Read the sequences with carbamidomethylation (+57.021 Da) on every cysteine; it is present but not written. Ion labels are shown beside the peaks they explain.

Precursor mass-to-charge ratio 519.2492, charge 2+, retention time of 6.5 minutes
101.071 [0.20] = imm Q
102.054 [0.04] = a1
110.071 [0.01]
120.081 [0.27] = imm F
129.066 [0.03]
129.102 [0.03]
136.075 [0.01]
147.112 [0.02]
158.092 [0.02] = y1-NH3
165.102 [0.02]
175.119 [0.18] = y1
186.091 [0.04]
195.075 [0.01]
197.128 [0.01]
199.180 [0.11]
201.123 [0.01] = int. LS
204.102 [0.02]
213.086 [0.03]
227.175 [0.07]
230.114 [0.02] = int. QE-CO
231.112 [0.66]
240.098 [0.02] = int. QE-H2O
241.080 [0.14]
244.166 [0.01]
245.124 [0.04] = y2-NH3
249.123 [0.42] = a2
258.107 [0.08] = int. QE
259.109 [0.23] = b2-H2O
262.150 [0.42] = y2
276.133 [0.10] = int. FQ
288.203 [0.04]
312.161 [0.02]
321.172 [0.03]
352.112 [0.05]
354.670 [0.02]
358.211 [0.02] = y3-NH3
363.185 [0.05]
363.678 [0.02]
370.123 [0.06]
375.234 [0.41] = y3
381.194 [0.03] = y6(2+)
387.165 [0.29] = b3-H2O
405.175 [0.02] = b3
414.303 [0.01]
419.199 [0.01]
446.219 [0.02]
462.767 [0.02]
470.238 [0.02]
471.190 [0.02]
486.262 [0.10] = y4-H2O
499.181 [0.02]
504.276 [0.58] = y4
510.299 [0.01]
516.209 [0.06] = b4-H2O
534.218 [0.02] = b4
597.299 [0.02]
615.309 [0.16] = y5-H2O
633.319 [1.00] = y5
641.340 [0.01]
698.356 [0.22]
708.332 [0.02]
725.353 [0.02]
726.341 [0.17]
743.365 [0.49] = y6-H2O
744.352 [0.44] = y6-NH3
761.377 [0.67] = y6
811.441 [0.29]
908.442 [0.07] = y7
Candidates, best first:
#1 EFQEELSR (confidence 99%)
Molecular formula: C44H68N12O17 | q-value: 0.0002 | Neutral mass: 1036.484 Da | Order taken from the database: none

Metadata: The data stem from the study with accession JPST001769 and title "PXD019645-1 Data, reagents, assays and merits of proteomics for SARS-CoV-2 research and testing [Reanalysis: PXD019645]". Digestion enzyme: trypsin. Measured on Orbitrap Fusion Lumos.